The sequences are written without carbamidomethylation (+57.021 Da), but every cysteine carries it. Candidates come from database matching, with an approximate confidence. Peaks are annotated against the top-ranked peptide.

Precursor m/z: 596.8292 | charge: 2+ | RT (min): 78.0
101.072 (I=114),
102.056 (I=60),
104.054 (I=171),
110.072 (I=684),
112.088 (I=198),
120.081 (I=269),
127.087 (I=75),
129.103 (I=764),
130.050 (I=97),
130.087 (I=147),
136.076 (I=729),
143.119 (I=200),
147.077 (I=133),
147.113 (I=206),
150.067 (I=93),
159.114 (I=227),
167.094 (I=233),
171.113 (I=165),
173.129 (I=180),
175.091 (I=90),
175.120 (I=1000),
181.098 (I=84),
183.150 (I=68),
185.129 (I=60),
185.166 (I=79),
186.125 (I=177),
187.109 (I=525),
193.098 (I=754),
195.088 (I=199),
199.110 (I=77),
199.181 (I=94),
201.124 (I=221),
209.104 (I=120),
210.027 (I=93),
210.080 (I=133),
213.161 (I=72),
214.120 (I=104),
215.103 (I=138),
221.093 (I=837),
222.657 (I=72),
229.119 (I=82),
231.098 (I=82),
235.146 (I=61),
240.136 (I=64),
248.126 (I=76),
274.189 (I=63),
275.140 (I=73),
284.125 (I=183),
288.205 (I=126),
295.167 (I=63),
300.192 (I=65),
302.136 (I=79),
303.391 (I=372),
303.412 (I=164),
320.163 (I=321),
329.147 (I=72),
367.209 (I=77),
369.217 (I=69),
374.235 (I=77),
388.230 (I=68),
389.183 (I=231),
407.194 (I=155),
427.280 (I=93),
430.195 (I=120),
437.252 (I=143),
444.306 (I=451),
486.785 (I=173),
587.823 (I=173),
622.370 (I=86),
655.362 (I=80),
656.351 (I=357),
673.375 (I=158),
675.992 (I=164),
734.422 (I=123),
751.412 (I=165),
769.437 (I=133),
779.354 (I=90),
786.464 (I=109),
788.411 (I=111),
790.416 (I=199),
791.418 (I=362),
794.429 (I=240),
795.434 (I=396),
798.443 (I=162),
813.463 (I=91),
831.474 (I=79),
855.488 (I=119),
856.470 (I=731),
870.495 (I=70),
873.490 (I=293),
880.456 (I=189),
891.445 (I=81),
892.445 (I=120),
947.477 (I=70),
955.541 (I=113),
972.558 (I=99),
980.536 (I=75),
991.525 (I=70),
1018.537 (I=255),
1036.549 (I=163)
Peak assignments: y1 +R (175.120), y3 +IR (444.306), y5 +ND (673.375), y6 +I (786.464), y7 +S (873.490), y7++ (437.252), y8 +V (972.558), y8++ (486.785), b2 +GY (221.093), b3 +V (320.163), b4 +S (407.194), b9 (1018.537), y3-NH3 (427.280), y5-H2O (655.362), y5-NH3 (656.351), y6-NH3 (769.437), y7-H2O (855.488), y7-NH3 (856.470), y8-NH3 (955.541), b4-H2O (389.183), a2 (193.098), p-H2O++ (587.823), int(VSI) (300.192), int(SIND) (430.195), imm. R-NH3 (112.088), imm. Y (136.076)
Top hit: GYVSINDIRR - secure
Elemental formula: C51H85N17O16 | Calculated monoisotopic mass: 1191.6360 Da | Intensity explained: 41% | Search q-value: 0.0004 | Source protein: Glycerol-3-phosphate dehydrogenase (Gpo1, Q7K569) | Protein positions: 635-644

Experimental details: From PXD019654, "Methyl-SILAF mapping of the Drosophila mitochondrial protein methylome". Sampled organism(s): Drosophila melanogaster. The protease used was trypsin. Note that fragmentation was by HCD.